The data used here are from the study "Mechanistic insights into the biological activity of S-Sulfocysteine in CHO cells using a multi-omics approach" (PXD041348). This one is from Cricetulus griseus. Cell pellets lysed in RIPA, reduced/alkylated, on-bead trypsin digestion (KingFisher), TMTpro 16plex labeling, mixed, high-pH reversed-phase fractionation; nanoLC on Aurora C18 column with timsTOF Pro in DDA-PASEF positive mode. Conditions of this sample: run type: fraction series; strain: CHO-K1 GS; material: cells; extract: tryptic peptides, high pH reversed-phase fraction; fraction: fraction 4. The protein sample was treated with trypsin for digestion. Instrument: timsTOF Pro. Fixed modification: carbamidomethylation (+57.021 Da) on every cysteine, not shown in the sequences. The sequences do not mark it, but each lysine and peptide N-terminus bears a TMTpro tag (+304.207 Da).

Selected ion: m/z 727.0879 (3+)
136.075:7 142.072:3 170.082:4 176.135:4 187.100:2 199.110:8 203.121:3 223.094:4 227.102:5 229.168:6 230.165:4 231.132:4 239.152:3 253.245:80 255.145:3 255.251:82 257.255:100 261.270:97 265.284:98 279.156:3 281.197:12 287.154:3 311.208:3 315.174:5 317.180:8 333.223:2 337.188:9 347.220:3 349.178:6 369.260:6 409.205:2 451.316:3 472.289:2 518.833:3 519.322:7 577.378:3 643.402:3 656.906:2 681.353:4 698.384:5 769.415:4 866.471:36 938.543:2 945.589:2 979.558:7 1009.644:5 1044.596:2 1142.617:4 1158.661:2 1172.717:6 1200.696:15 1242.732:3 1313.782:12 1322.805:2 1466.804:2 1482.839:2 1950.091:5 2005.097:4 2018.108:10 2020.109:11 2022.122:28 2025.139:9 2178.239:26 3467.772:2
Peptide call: KNWYLPAPEISPR
P(correct): 90%
Calculated mass: 2178.2447 Da
Precursor error: -1.3 ppm
Intensity explained: 14%
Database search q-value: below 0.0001
What each peak is:
136.08: imm. Y
255.15: y2-NH3
369.26: b1 2+
472.29: y4
519.32: b3 2+
681.35: y6-NH3
698.38: y6
769.42: y7
866.47: y8
979.56: y9
1009.64: a3
1142.62: y10
1200.70: b4
1313.78: b5